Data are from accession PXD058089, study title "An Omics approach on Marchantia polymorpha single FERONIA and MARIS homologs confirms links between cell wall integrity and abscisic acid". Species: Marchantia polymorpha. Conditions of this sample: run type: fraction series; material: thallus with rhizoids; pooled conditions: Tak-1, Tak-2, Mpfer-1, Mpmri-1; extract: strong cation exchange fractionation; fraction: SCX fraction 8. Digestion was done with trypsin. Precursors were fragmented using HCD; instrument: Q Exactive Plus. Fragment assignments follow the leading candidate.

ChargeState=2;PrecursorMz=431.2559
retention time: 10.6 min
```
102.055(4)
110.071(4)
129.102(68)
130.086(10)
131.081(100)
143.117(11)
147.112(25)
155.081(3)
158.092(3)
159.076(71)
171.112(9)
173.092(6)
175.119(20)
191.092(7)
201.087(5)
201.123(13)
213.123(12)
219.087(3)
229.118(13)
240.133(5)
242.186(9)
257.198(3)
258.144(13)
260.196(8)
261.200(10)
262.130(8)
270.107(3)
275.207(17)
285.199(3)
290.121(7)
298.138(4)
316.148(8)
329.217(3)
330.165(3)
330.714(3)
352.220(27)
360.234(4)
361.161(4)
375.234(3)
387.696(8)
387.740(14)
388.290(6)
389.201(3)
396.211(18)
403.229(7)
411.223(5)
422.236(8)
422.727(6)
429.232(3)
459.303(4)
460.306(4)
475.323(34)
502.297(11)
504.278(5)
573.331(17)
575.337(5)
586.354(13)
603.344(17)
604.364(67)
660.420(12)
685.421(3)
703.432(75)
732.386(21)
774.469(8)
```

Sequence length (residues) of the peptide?
It contains 8 residues.

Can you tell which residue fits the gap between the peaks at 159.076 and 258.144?
With a residue mass of 99.068, valine (V) matches the gap of 99.068.

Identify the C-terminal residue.
Lysine (K).

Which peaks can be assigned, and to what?
147.112 y1+ +K, 275.207 y2+ +K, 388.290 y3+ +L, 475.323 y4+ +S, 604.364 y5+ +E, 703.432 y6+ +V, 352.220 y6++, 774.469 y7+ +A, 387.740 y7++, 159.076 b2+ +SA, 258.144 b3+ +V, 129.102 y1-H2O+, 130.086 y1-NH3+, 257.198 y2-H2O+, 586.354 y5-H2O+, 685.421 y6-H2O+, 240.133 b3-H2O+, 131.081 a2+, 143.117 internal AV-CO, 171.112 internal AV, 201.123 internal SL, 229.118 internal VE, 242.186 internal LK, 298.138 internal VES-H2O, 316.148 internal VES, 329.217 internal SLK, 330.165 internal ESL, 429.232 internal VESL, 102.055 Imm-E

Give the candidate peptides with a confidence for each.
SAVESLKK [firm, 99%]